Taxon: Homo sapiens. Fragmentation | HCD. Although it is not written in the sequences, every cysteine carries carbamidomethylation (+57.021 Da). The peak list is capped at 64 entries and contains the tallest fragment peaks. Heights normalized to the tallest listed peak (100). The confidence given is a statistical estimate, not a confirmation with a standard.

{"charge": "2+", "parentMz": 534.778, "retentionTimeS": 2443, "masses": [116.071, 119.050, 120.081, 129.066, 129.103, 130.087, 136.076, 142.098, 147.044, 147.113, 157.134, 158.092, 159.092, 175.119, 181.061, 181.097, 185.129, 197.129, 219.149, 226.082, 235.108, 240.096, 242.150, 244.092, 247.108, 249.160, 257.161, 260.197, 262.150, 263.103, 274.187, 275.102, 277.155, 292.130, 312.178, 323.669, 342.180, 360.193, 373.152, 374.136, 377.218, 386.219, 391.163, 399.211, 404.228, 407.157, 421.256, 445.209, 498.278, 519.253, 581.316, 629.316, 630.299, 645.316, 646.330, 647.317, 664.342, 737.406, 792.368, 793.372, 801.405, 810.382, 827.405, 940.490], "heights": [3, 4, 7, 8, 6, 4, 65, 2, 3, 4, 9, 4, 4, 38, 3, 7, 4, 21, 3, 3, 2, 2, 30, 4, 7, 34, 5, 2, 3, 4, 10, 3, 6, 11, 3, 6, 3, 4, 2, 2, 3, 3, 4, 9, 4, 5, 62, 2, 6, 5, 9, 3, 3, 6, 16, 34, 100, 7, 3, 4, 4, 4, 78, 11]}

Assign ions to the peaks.
y1 (175.12), y2 (274.19), y3 (421.26), y5 (664.34), y6 (827.41), y7 (940.49), b2 (129.07), b3 (242.15), y1-NH3 (158.09), y2-NH3 (257.16), y3-NH3 (404.23), y4-NH3 (519.25), y5-H2O (646.33), y5-NH3 (647.32), y5-H2O++ (323.67), y6-NH3 (810.38), internal AL-CO (157.13), internal AL (185.13), internal DF-CO (235.11), internal QD (244.09), internal LY-CO (249.16), internal DF (263.10), internal LY (277.16), internal YQ (292.13), internal QDF (391.16), internal YQD (407.16), Imm-F (120.08), Imm-Y (136.08)

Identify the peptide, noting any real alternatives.
GALYQDFVR, 0.99

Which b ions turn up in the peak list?
b2 and b3.

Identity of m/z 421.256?
For m/z 421.256, the assignment is y3: the last 3 residues (FVR), charge 1+.